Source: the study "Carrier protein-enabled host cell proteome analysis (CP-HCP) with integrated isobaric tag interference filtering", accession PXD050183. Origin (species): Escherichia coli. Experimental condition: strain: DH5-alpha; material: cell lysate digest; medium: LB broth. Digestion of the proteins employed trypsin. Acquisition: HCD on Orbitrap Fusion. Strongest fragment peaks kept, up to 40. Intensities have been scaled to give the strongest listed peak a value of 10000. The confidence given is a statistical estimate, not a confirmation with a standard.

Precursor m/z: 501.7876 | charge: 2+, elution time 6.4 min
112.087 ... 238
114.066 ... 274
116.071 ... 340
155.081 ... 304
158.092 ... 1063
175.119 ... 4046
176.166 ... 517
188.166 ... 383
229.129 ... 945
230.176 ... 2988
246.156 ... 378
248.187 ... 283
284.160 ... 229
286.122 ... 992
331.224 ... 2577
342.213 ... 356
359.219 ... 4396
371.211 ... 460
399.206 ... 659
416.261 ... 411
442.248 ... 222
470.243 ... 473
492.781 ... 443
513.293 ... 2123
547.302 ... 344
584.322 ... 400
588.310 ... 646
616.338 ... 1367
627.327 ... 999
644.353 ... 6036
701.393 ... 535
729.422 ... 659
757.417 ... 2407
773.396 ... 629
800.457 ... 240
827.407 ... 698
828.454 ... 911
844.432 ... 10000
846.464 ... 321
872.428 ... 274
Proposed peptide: [TMT6plex]-EPGMLAR
Probability correct: 0.95
PTMs: a TMT 6/10/11-plex tag on the N-terminus | Molecular formula: C40[13C]4H76N11[15N]O12S | Error: +7.5 ppm | Cleavages seen: 5 of 6 | Protein's organism: Escherichia coli | Precursor neutral mass: 1001.561 Da
Fragment assignments:
112.09 → imm. R-NH3
155.08 → internal PG
158.09 → y1-NH3
175.12 → y1
229.13 → y2-NH3
246.16 → y2
286.12 → internal PGM
331.22 → a1
342.21 → y3-NH3
359.22 → b1
399.21 → internal PGML
470.24 → internal PGMLA
492.78 → prec-H2O(2+)
513.29 → b3
547.30 → y5
627.33 → y6-NH3
644.35 → y6
729.42 → a5
757.42 → b5
800.46 → a6
828.45 → b6